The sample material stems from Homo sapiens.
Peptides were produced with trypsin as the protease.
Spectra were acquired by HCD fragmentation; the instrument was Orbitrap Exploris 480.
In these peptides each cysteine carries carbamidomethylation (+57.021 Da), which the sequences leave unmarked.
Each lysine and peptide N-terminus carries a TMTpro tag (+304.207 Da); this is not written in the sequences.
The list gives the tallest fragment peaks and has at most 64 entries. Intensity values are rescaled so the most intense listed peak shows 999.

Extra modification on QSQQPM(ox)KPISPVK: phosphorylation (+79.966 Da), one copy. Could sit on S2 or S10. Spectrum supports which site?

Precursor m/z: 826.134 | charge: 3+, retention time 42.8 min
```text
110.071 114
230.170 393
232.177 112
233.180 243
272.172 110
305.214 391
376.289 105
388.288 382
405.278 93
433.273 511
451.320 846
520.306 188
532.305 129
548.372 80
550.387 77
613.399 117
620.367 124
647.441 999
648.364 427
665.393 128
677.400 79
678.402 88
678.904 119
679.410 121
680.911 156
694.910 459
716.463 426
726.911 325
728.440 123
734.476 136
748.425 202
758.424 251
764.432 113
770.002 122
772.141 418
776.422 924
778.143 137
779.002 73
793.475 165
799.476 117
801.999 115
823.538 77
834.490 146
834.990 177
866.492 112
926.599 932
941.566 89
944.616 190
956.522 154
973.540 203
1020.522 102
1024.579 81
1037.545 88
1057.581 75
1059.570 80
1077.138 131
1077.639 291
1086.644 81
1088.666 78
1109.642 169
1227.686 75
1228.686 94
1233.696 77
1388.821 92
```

The observation of b(3) at 648.364, b(7)^2 at 726.911 and b(4) at 776.422 is consistent with S10 and inconsistent with S2. It sits on S10: QSQQPM(ox)KPIS(ph)PVK.

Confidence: confident, 99%
Marked peaks:
mz,ion
305.214,cleaved tag
405.278,a(1)
433.273,b(1)
451.320,y(1)
520.306,b(2)
550.387,y(2)
620.367,a(3)
647.441,y(3)
648.364,b(3)
677.400,internal PM(ox)K
716.463,y(4)-H3PO4
726.911,b(7)^2
748.425,a(4)
776.422,b(4)
793.475,prec-H3PO4^3
801.999,y(9)-H3PO4^2
866.492,b(10)-H3PO4^2
926.599,y(6)-H3PO4
1024.579,y(6)
1388.821,b(7)-CH4SO